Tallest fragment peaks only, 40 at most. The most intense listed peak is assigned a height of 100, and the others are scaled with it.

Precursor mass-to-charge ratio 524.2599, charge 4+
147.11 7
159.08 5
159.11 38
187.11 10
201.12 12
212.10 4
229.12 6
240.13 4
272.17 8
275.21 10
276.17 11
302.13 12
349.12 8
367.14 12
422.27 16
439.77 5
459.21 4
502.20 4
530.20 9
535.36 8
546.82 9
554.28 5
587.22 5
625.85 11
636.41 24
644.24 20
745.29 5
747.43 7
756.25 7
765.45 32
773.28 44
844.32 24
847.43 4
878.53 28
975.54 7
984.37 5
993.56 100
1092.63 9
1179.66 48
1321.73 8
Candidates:
- NDHYGGEAASVN(deam)LETLFKK [99%]
PTMs: deamidation on N12
Formula: C92H140N24O32
Monoisotopic mass: 2093.0065 Da
Mass error: +1.9 ppm
Share of listed intensity explained: 94%
Cleavages seen: 16 of 18
Source protein: Rab GDP dissociation inhibitor (SMACR_01701, A0A8S9A132)
Organism: Sordaria macrospora
Precursor neutral mass: 2093.010 Da
Annotated peaks:
147.11 7 y_1
159.08 5 int. AS
159.11 38 int. SV-CO
187.11 10 int. SV
201.12 12 int. N(deam)L-CO
212.10 4 n/a
229.12 6 int. N(deam)L
240.13 4 n/a
272.17 8 n/a
275.21 10 y_2
276.17 11 int. FK
302.13 12 int. SVN(deam)
349.12 8 b_3-H2O
367.14 12 b_3
422.27 16 y_3
439.77 5 y_7^2
459.21 4 int. N(deam)LET
502.20 4 a_4
530.20 9 b_4
535.36 8 y_4
546.82 9 y_9^2
554.28 5 n/a
587.22 5 b_5
625.85 11 y_11^2
636.41 24 y_5
644.24 20 b_6
745.29 5 a_7
747.43 7 y_6-H2O
756.25 7 b_7-NH3
765.45 32 y_6
773.28 44 b_7
844.32 24 b_8
847.43 4 n/a
878.53 28 y_7
975.54 7 n/a
984.37 5 b_10-H2O
993.56 100 y_8
1092.63 9 y_9
1179.66 48 y_10
1321.73 8 y_12

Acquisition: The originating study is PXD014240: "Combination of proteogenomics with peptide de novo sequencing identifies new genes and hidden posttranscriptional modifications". In terms of species, the sample is from Sordaria macrospora. The sample: strain: R19027 (wild type); genotype: wild type; genome: PRJNA391581; material: mycelium; time: 7 days; medium: BMM liquid medium; method: trypsin digestion, pH 8. The digestion used trypsin.